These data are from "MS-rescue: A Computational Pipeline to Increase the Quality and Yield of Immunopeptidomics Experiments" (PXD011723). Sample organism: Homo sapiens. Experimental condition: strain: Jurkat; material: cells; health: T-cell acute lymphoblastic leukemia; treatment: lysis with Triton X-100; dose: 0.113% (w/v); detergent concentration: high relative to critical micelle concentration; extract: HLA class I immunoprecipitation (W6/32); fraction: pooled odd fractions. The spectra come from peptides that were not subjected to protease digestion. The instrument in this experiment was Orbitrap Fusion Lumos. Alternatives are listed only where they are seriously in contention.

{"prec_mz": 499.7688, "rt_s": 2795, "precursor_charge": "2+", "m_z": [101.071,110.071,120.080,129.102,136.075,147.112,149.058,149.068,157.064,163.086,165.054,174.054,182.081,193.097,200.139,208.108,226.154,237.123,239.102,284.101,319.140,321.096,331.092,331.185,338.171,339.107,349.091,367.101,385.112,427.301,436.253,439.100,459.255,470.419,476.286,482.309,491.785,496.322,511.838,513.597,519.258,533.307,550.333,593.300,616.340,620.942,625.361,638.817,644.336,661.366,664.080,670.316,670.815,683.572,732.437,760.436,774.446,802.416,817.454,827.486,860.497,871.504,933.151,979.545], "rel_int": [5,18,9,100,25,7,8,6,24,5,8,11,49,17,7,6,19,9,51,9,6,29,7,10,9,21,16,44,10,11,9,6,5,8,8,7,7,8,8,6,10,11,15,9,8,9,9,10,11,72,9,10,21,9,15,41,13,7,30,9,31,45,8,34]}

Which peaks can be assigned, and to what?
y1 +Y	182.081
y2 +G	239.102
y3 +V	338.171
b4	476.286
b5 +G	533.307
b6 +Q	661.366
b6^2+	331.185
b7 +V	760.436
b8 +G	817.454
b4-NH3	459.255
b6-NH3	644.336
a7	732.437
Imm-Q	101.071
Imm-Y	136.075

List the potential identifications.
KLYAGQVGY (very strong)

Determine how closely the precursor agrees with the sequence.
The mass error is -0.2 ppm, as the calculated m/z is 499.7689.

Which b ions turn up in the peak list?
b4, b5, b6, b7 and b8.

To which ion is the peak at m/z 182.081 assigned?
What appears at m/z 182.081 is y1, namely the last residue (Y), charge 1+.

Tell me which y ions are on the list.
y1, y2 and y3.